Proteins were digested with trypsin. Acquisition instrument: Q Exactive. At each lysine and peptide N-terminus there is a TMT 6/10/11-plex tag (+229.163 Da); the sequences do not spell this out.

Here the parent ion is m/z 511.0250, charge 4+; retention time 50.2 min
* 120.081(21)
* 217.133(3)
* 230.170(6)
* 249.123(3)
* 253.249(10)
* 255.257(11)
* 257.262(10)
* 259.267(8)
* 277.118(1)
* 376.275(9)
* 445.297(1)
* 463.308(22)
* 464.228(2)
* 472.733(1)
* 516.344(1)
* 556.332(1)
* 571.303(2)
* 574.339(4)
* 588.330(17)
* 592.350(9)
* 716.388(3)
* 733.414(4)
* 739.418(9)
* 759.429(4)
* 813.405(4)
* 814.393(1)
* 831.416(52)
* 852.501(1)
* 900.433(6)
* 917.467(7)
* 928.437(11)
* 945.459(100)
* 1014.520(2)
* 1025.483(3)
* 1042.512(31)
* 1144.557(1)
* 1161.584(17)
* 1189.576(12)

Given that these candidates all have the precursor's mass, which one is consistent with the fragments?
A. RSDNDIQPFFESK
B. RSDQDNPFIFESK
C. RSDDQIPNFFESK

RSDQDNPFIFESK, listed as B. Counting the matched b and y ions gives 5 for A, 11 for B and 6 for C.

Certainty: high, 99%
Annotated peaks: b(6) = 945.459, b(5) = 831.416, b(7) = 1042.512, y(2) = 463.308, immonium F = 120.081, a(8) = 1161.584, b(3) = 588.330, b(8) = 1189.576, b(6)-NH3 = 928.437, y(3) = 592.350, y(1) = 376.275, y(4) = 739.418, a(6) = 917.467, tag ion = 230.170, y(3)-H2O = 574.339, b(5)-H2O = 813.405, b(4) = 716.388, int(FE-CO) = 249.123, b(7)-NH3 = 1025.483, a(7) = 1014.520, b(3)-NH3 = 571.303, b(6)-H2O(2+) = 464.228, y(2)-H2O = 445.297, int(FE) = 277.118, y(5) = 852.501, b(5)-NH3 = 814.393